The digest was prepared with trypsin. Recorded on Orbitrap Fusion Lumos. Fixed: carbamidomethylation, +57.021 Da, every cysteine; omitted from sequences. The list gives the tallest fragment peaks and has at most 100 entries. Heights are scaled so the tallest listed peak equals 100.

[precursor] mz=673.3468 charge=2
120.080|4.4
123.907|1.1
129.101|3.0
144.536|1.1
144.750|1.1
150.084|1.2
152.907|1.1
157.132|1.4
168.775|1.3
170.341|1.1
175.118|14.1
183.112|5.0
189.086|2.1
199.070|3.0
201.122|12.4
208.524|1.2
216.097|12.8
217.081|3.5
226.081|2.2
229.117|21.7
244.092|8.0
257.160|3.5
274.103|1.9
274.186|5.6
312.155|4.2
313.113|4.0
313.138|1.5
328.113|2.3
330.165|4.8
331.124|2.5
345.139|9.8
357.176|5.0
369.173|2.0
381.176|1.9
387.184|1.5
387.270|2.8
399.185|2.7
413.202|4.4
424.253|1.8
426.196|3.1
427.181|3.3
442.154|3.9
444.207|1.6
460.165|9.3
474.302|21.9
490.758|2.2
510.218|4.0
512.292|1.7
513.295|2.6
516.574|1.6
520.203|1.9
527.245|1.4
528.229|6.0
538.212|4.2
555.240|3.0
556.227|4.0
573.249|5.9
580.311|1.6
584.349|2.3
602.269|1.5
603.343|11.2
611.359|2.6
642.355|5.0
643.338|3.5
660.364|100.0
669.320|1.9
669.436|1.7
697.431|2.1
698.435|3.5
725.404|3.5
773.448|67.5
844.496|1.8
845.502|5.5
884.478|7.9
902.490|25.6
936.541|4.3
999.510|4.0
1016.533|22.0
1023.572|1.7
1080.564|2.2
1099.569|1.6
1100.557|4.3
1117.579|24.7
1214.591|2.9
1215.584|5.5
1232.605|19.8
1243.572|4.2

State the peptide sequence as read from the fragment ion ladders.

Since the precursor at m/z 673.3468 has charge 2+, its neutral mass is 1344.679 Da.

y series, reading in from the C-terminus, initial value water plus a proton (19.018):
y1 175.118: +156.100 = R
y2 274.186: +99.068 = V
y3 387.270: +113.084 = L/I
y4 474.302: +87.032 = S
y5 603.343: +129.041 = E
y6 660.364: +57.021 = G
y7 773.448: +113.084 = L/I
y8 902.490: +129.042 = E
y9 1016.533: +114.043 = N
y10 1117.579: +101.046 = T
y11 1232.605: +115.026 = D
Gap from the last y ion to MH+: 113.08 = L/I

b-ion series, N-terminus onward, starting at 1.007 (a proton):
b2 229.117: +228.110 = maybe D + L/I, or E + V, or M + P; order not shown
b3 330.165: +101.048 = T
b4 444.207: +114.042 = N
b5 573.249: +129.042 = E

The peptide assignment is IDTNELGESIVR, for which the calculated mass is 1344.689 Da. The mass differences alone cannot distinguish L from I.

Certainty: 0.99
Marked peaks:
m/z 175.118: y1
m/z 189.086: int. DT-28
m/z 199.070: int. DT-18
m/z 201.122: a2
m/z 216.097: int. TN
m/z 217.081: int. DT
m/z 226.081: int. NE-18
m/z 229.117: b2
m/z 244.092: int. NE
m/z 257.160: y2-17
m/z 274.103: int. GES
m/z 274.186: y2
m/z 312.155: b3-18
m/z 313.113: int. DTN-18
m/z 330.165: b3
m/z 331.124: int. DTN
m/z 345.139: int. TNE
m/z 357.176: int. NEL
m/z 387.184: int. LGES
m/z 387.270: y3
m/z 426.196: b4-18
m/z 427.181: b4-17
m/z 444.207: b4
m/z 460.165: int. DTNE
m/z 474.302: y4
m/z 555.240: b5-18
m/z 556.227: b5-17
m/z 573.249: b5
m/z 603.343: y5
m/z 642.355: y6-18
m/z 643.338: y6-17
m/z 660.364: y6
m/z 773.448: y7
m/z 884.478: y8-18
m/z 902.490: y8
m/z 999.510: y9-17
m/z 1016.533: y9
m/z 1099.569: y10-18
m/z 1100.557: y10-17
m/z 1117.579: y10
m/z 1214.591: y11-18
m/z 1215.584: y11-17
m/z 1232.605: y11